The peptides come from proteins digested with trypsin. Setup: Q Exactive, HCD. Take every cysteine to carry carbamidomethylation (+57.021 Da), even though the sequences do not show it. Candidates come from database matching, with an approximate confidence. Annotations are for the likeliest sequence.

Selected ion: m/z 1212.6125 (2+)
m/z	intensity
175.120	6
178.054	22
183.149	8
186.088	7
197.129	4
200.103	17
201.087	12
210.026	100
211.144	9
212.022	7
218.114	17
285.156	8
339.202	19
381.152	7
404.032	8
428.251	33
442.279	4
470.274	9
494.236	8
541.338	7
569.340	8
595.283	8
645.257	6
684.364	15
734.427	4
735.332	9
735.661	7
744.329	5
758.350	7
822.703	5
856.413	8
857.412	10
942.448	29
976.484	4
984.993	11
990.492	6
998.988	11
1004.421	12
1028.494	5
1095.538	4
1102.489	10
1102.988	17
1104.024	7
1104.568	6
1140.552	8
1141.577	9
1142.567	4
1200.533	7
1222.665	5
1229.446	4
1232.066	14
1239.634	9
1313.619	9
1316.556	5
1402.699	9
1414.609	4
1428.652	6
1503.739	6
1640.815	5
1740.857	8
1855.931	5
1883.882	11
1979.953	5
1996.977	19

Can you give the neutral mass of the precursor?
A neutral mass of 2423.210 Da follows from (m/z − 1.00728) × 2.

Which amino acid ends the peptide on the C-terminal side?
It is alanine (A).

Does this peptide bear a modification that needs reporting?
Nope.

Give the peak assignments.
218.114 (y2), 428.251 (y4), 541.338 (y5), 1740.857 (y16), 470.274 (b5), 569.340 (b6), 684.364 (b7), 856.413 (b9), 1140.552 (b12), 1239.634 (b13), 1402.699 (b14), 1503.739 (b15), 1640.815 (b16), 1883.882 (b18), 942.448 (b18²⁺), 1996.977 (b19), 998.988 (b19²⁺), 200.103 (y2-H2O), 201.087 (y2-NH3), 1979.953 (b19-NH3), 990.492 (b19-NH3²⁺), 1095.538 (b21-NH3²⁺), 442.279 (a5), 285.156 (internal GQV), 339.202 (internal PIQ), 381.152 (internal HQD), 494.236 (internal HQDI)

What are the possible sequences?
GKGQVVDGDNGIVYTHQDIPIQA
Confidence: high, 99%
Alternatives: none

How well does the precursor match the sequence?
We calculate m/z 1212.6113, so the error is +1.0 ppm.

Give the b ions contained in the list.
b5, b6, b7, b9, b12, b13, b14, b15, b16, b18 and b19.